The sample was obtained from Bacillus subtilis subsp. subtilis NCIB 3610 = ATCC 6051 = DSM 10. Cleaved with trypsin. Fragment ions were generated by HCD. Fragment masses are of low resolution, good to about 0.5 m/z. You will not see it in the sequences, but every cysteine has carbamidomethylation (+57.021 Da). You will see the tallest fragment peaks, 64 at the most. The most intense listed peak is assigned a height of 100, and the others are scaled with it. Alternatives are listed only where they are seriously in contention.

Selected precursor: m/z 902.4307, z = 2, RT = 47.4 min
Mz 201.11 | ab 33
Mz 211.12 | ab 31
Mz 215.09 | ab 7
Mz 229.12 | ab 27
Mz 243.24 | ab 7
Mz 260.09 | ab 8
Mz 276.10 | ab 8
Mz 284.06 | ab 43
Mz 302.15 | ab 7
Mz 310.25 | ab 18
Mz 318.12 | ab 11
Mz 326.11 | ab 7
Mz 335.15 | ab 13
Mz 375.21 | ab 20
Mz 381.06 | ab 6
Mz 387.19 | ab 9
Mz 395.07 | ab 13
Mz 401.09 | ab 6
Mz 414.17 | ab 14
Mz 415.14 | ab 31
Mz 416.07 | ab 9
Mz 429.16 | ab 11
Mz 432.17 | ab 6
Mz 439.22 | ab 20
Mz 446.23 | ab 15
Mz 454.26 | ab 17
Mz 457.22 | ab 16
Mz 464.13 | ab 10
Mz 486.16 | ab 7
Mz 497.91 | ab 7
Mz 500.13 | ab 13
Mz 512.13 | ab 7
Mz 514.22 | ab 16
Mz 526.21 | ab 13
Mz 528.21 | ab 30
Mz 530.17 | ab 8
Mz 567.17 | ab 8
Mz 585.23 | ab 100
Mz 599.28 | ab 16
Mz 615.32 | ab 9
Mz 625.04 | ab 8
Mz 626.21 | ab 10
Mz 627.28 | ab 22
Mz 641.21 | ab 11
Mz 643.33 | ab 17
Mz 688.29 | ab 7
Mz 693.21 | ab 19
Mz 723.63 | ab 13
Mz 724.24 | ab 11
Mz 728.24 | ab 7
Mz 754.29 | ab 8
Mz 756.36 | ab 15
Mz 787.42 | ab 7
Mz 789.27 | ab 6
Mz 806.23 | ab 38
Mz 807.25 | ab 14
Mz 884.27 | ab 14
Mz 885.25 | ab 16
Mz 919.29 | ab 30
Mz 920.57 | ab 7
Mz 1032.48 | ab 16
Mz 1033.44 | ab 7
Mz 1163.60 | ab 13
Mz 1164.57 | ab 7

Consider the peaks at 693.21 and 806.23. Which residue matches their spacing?
The gap comes to 113.02. The residue that fits is leucine or isoleucine (L/I), residue mass 113.08.

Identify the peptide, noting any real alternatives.
EVEPGEMLIINDEGMK (prob. 0.99)

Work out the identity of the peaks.
201.11 a2, 211.12 b2-H2O, 229.12 b2, 260.09 y2-H2O, 318.12 y3-NH3, 335.15 y3, 464.13 y4, 512.13 b5, 641.21 b6, 693.21 y6, 754.29 b7-H2O, 789.27 y7-NH3, 806.23 y7, 807.25 y7 M+1, 885.25 b8, 919.29 y8, 1032.48 y9, 1033.44 y9 M+1, 1163.60 y10, 1164.57 y10 M+1